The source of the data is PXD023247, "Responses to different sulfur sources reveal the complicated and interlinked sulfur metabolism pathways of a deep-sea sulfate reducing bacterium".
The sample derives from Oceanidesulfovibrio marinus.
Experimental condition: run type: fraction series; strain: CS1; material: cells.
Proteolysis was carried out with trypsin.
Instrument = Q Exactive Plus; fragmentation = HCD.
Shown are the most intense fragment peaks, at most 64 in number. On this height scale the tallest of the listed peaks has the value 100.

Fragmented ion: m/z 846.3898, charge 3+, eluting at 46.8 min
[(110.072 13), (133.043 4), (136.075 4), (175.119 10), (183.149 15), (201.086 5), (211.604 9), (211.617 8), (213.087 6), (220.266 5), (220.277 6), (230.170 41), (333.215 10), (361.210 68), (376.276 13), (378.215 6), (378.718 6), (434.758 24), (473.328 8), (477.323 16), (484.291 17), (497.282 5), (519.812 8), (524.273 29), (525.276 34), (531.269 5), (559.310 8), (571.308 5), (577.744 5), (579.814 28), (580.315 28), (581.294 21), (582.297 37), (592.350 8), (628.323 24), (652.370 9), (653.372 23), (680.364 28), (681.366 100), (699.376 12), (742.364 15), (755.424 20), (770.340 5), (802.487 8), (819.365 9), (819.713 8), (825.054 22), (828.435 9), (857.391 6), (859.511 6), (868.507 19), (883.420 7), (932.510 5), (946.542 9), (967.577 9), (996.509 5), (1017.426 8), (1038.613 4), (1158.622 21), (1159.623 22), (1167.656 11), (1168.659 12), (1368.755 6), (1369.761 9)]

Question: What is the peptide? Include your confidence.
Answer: (tmt)-MM(ox)DFLLLC(cam)NHC(cam)DNPPC(cam)VR
Confidence in the match: 0.95

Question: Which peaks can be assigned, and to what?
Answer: 175.119 is y1, 531.269 is y4, 628.323 is y5, 742.364 is y6, 857.391 is y7, 1017.426 is y8, 577.744 is y9(2+), 361.210 is b1, 770.340 is b4, 883.420 is b5, 996.509 is b6, 932.510 is b6-CH4SO, 333.215 is a1, 825.054 is precursor-CH4SO(3+), 110.072 is imm. H, 133.043 is imm. C(cam), 230.170 is cleaved tag
Likely interfering peptide: (tmt)-NGASPVLVAEPIPDSGPLDTK(tmt), 3+, precursor 845.81. Ions: 376.276 is y1, 477.323 is y2, 592.350 is y3, 755.424 is b6, 802.487 is y5, 859.511 is y6, 868.507 is b7, 946.542 is y7, 967.577 is b8, 1038.613 is b9, 1158.622 is y9, 1167.656 is b10, 1368.755 is y11